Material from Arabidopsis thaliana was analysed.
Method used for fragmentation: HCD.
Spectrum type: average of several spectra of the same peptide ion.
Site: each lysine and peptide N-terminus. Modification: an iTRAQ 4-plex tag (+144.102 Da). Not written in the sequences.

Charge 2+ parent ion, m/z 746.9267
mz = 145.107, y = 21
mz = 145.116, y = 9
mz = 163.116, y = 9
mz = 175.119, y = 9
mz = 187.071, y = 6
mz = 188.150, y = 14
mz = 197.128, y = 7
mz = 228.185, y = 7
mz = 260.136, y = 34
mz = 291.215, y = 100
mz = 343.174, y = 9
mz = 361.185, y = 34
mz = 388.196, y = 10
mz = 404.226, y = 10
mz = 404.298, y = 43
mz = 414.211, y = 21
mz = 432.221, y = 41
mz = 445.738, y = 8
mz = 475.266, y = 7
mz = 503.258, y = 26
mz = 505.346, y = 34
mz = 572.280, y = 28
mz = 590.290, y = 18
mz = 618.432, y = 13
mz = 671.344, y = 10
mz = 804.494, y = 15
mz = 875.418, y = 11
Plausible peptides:
  N[+0.9840]TAASVGEITLK, almost certain
Modifications: deamidation on N1; Chemical formula: C59[13C]6H113N15[15N]2O22; Monoisotopic mass: 1491.8388 Da; Matched intensity: 87%; Bond coverage: 10 of 11
Explained peaks: 145.107 intact tag | 187.071 internal GE | 260.136 b1 | 291.215 y1 | 343.174 b2-H2O | 361.185 b2 | 404.226 a3 | 404.298 y2 | 414.211 b3-H2O | 432.221 b3 | 475.266 a4 | 503.258 b4 | 505.346 y3 | 572.280 b5-H2O | 590.290 b5 | 618.432 y4 | 671.344 b6-H2O | 804.494 y6 | 875.418 b8